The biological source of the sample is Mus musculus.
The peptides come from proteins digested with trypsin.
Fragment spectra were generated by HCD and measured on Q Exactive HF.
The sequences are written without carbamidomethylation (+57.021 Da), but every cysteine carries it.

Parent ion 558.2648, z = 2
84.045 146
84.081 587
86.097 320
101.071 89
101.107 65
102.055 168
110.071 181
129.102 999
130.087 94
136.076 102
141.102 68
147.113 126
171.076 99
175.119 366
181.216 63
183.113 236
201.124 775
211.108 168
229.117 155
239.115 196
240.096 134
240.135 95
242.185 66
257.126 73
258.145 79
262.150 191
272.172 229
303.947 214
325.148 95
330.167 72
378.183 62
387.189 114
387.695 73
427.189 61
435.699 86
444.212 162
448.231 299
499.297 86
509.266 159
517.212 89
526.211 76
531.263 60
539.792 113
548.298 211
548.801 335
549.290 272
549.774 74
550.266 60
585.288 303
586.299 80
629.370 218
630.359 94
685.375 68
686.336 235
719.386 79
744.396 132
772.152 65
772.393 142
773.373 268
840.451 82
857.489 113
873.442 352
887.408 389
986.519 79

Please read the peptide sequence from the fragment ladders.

Neutral precursor mass: 1114.515 Da, from m/z 558.2648 at charge 2+.

y ions, from the C-terminus, starting at water plus a proton (19.018):
y1 175.119: +156.101 = R
y2 262.150: +87.031 = S
y3 448.231: +186.081 = W
y4 585.288: +137.057 = H
y5 686.336: +101.048 = T
y6 773.373: +87.037 = S
y7 887.408: +114.035 = N
Last y ion to MH+: 228.11 = a gap that fits D + L/I, or E + V (order open)

Result: [gap 228.11]NSTHWSR, incomplete where a mass is shown.

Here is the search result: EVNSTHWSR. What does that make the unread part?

228.11: EV, 228.111 by calculation
Total: 1114.516 Da calculated, 1114.515 Da from the precursor.

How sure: 99%
Peak annotations: 201.124 = a2+; 887.408 = y7+; 175.119 = y1+; 585.288 = y4+; 448.231 = y3+; 773.373 = y6+; 686.336 = y5+; 262.150 = y2+; 110.071 = immonium H; 102.055 = a1+; 211.108 = b2-H2O+; 444.212 = y7++; 229.117 = b2+; 84.045 = immonium E-H2O; 387.189 = y6++; 325.148 = b3-H2O+; 435.699 = y7-NH3++; 378.183 = y6-H2O++